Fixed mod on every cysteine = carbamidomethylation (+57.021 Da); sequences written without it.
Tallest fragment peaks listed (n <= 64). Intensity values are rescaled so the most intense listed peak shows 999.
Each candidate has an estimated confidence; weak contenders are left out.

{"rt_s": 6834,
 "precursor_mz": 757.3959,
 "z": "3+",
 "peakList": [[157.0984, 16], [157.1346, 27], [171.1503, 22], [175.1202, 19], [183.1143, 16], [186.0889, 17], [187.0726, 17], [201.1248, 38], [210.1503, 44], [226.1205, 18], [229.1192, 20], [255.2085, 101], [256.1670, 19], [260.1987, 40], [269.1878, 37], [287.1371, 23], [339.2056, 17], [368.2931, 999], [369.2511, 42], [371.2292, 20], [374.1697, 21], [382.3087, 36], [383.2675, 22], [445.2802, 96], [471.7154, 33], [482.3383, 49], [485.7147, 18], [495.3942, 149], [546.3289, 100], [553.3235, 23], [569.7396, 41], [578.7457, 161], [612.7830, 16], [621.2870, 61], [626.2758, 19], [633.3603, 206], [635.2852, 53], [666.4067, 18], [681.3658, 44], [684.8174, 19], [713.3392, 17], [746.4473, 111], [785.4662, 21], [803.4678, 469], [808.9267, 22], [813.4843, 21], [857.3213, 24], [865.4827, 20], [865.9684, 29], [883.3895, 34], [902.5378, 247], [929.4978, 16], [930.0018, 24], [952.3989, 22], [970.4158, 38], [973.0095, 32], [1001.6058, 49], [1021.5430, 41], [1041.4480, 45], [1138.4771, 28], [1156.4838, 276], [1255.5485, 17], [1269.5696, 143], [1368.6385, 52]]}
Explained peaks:
157.10	int. VG
183.11	int. LS-H2O
186.09	int. GQ
187.07	int. GE
201.12	int. LS
229.12	int. DI
256.17	int. VVG
260.20	y2
287.14	int. TGQ
369.25	int. IVVG
371.23	y3-NH3
374.17	int. STGQ
445.28	y4
485.71	b9^2
546.33	y5
569.74	b11-H2O^2
578.75	b11^2
633.36	y6
635.29	b12^2
684.82	b13^2
746.45	y7
803.47	y8
902.54	y9
952.40	b9-H2O
970.42	b9
1001.61	y10
1041.45	b10
1138.48	b11-H2O
1156.48	b11
1269.57	b12
1368.64	b13
Candidate: SGETEDHTIADIVVGLSTGQIK - 99%
Intensity explained: 54%
Bonds covered: 11 of 21
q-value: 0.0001
Measured neutral mass: 2269.166 Da

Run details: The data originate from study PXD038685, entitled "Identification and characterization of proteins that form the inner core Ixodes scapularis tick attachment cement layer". Organisms in this study: Ixodes scapularis and Oryctolagus cuniculus. Recorded for this sample: extract: urea protein extract, trypsin digest. Cleaved with trypsin. What were the spectra measured on? Q Exactive HF.